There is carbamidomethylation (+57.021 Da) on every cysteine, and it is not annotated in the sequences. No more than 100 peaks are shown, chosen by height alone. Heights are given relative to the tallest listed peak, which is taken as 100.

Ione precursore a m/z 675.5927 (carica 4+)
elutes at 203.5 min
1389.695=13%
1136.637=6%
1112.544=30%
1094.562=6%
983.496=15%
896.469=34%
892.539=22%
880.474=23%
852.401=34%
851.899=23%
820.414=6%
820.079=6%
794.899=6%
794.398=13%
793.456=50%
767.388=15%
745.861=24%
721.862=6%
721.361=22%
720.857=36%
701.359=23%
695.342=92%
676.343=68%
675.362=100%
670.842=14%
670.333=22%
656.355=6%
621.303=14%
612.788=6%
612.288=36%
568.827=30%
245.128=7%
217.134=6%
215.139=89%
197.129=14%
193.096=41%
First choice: EIVGEKELVDFTVQESPFDRFSK (high, 90%)
Mods: none | Molecular formula: C122H187N29O40 | Calculated mass: 2698.3490 Da | Precursor error: -2.7 ppm | Bonds covered: 8 of 22 | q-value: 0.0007 | Protein: Peptidase (PP_1908, Q88LM2) | Protein positions: 285-307 | Precursor neutral mass: 2698.342 Da
Fragment assignments: a2 at 215.139, int PF-CO at 217.134, int PF at 245.128, y10-NH3^2 at 612.288, y10-NH3^2 iso1 at 612.788, b6 at 656.355, y11^2 at 670.333, y12^2 at 720.857, y12^2 iso1 at 721.361, y12^2 iso2 at 721.862, b7-H2O at 767.388, y13^2 at 794.398, y13^2 iso1 at 794.899, y14^2 at 851.899, y14^2 iso1 at 852.401, b8-H2O at 880.474, y7 at 896.469, y8 at 983.496, b10-H2O at 1094.562, y9 at 1112.544

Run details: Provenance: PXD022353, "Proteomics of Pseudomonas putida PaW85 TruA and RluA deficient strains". In terms of species, the sample is from Pseudomonas putida KT2440. Experimental condition: strain: PaW85 (KT2440 isogenic); material: whole cells; genotype: wild type; medium: M9 glucose + casamino acids; time: mid-log phase. Proteolysis: trypsin. Tandem mass spectra were obtained on LTQ Orbitrap XL.